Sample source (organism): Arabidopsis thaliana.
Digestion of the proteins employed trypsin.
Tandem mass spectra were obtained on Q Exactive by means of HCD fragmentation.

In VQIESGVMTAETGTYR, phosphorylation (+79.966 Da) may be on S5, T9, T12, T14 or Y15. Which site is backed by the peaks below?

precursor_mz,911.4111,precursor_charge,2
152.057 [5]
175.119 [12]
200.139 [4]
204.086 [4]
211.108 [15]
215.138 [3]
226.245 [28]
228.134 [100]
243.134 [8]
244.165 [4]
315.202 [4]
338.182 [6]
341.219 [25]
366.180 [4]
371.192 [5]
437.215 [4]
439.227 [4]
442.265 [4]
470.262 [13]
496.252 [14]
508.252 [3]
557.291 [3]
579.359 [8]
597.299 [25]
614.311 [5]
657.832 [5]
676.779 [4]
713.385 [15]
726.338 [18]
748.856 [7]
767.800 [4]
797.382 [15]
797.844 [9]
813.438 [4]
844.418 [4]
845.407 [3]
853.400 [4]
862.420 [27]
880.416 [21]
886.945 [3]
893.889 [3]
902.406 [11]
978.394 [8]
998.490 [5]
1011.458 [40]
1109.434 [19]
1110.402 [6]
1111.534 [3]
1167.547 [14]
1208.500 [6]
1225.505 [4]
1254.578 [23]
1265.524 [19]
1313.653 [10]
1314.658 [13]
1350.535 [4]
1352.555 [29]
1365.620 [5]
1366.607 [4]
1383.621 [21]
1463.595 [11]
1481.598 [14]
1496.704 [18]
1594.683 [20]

T9 carries the modification: VQIESGVMT[Phospho]AETGTYR. T9, not T12, is consistent with y6 at 726.338 and y7 at 797.382. Looking at b7 at 713.385, y9 at 1109.434 and y11 at 1265.524, the match is with T9, not with S5. T9 accounts for y4 at 496.252, y6 at 726.338 and y7 at 797.382, which T14 cannot do.

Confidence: confident, 99%
What each peak is: [(228.13, "b2"), (1011.46, "y9-H3PO4"), (1352.56, "y12"), (862.42, "precursor-H3PO4²⁺"), (341.22, "b3"), (597.30, "y5"), (1254.58, "y12-H3PO4"), (880.42, "y8-H3PO4"), (1383.62, "y13-H3PO4"), (1594.68, "y14"), (1109.43, "y9"), (1265.52, "y11"), (1496.70, "y14-H3PO4"), (726.34, "y6"), (713.39, "b7"), (211.11, "b2-NH3"), (797.38, "y7"), (1481.60, "y13"), (496.25, "y4"), (1167.55, "y11-H3PO4"), (470.26, "b4"), (175.12, "y1"), (902.41, "precursor-H2O²⁺"), (1463.60, "y13-H2O"), (797.84, "y14²⁺"), (978.39, "y8"), (243.13, "int. IE"), (748.86, "y14-H3PO4²⁺"), (1208.50, "y10"), (338.18, "y2"), (371.19, "int. QIE"), (998.49, "b10-H3PO4"), (614.31, "b6"), (844.42, "b8"), (442.27, "a4"), (676.78, "y12²⁺"), (439.23, "y3"), (200.14, "a2"), (215.14, "int. IE-CO"), (557.29, "b5")]